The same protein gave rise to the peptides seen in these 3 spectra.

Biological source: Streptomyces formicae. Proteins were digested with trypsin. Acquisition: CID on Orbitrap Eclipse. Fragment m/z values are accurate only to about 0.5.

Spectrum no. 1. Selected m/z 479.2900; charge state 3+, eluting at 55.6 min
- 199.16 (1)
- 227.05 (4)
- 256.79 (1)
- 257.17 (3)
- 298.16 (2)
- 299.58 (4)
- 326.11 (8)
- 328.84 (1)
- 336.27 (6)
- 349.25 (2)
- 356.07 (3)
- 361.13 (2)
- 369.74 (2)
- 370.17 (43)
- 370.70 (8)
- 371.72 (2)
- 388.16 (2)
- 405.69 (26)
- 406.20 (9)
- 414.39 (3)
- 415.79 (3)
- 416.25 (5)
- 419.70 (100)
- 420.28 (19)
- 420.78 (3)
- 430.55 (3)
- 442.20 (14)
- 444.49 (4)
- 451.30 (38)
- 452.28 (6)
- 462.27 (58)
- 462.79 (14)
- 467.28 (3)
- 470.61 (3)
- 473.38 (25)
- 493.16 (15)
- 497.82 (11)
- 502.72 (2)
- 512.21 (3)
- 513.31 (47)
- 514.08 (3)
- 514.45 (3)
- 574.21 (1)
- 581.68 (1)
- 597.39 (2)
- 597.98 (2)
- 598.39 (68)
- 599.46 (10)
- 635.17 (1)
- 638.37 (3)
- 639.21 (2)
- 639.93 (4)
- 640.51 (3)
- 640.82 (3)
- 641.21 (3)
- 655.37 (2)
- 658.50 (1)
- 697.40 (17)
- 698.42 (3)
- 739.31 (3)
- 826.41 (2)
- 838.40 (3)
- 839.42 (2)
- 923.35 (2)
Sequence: [+304.2071]-HAPEVFK[+304.2071], probability 99%
Matched peaks: b5^2 (419.70), y2 (598.39), y5^2 (462.27), b2 (513.31), b4^2 (370.17), y1 (451.30), parent-H2O^3 (473.38), y3 (697.40), b6^2 (493.16), b1 (442.20), y6^2 (497.82), y2 iso1 (599.46), y1 iso1 (452.28), y3 iso1 (698.42), b2^2 (257.17), b4 (739.31), b5 (838.40), b5 iso1 (839.42)

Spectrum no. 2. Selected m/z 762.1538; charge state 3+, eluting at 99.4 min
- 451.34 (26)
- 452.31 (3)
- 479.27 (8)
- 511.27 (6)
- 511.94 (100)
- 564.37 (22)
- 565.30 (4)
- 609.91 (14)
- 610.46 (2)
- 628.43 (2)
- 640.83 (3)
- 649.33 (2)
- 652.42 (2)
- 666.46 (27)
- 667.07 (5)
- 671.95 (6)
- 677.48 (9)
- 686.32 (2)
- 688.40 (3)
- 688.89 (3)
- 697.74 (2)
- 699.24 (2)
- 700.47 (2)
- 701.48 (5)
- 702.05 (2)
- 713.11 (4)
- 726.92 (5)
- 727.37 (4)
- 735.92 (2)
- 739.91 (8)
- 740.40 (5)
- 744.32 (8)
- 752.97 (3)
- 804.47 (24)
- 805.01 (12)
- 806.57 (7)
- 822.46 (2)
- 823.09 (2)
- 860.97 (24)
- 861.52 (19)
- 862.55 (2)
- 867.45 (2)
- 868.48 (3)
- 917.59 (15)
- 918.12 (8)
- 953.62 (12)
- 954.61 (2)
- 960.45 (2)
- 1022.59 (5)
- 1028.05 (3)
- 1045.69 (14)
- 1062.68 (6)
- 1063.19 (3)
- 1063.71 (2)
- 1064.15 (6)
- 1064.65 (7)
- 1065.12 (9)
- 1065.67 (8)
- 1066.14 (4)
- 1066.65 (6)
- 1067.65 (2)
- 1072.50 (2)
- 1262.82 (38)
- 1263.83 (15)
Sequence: [+304.2071]-K[+304.2071]GLDPVIFELIK[+304.2071], probability 99%
Matched peaks: b4^2 (511.94), y8 (1262.82), b7^2 (666.46), y1 (451.34), b9^2 (804.47), b10^2 (860.97), y2 (564.37), b11^2 (917.59), y8 iso1 (1263.83), b6^2 (609.91), y5 (953.62), y3 (677.48), y4 (806.57), b4 (1022.59), y2 iso1 (565.30), y1 iso1 (452.31), y5 iso1 (954.61)

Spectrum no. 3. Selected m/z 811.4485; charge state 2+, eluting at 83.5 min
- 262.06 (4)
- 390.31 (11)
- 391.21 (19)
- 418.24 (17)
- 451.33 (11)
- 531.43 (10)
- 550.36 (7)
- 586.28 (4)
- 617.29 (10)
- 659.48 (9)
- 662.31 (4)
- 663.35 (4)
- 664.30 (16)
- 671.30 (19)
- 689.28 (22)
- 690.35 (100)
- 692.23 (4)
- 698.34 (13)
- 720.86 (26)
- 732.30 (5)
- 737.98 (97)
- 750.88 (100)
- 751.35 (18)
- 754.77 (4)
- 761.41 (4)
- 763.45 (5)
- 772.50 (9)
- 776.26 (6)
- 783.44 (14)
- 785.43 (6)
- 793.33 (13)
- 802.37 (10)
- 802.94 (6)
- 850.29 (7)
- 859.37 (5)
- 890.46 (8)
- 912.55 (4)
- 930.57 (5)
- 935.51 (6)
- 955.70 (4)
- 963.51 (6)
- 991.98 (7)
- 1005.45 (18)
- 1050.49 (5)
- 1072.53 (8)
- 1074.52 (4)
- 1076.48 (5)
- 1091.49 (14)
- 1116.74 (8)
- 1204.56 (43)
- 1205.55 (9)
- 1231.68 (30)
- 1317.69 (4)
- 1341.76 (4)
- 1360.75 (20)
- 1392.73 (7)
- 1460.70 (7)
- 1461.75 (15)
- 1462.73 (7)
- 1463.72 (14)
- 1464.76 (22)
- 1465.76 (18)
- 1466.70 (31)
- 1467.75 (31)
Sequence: [+304.2071]-IIQLSAWDESR, probability 99%
Matched peaks: y10 (1204.56), b8 (1231.68), b9 (1360.75), y3 (391.21), b1 (418.24), y9 (1091.49), a1 (390.31), b2 (531.43), parent-H2O^2 (802.37), b3 (659.48), b4 (772.50), y10 iso1 (1205.55), b7 (1116.74), y7 (850.29), y8 (963.51), b6 (930.57), y6 (763.45), y2 (262.06), b6-H2O (912.55), y5 (692.23), y9-NH3 (1074.52)

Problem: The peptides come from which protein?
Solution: 4-carboxymuconolactone decarboxylase domain/alkylhydroperoxidase AhpD family core domain protein (KY5_4927c, A0A291QET6).

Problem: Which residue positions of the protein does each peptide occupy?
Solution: HAPEVFK (31-37), KGLDPVIFELIK (48-59), IIQLSAWDESR (89-99).

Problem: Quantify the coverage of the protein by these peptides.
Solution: Coverage 17% (30/174 residues).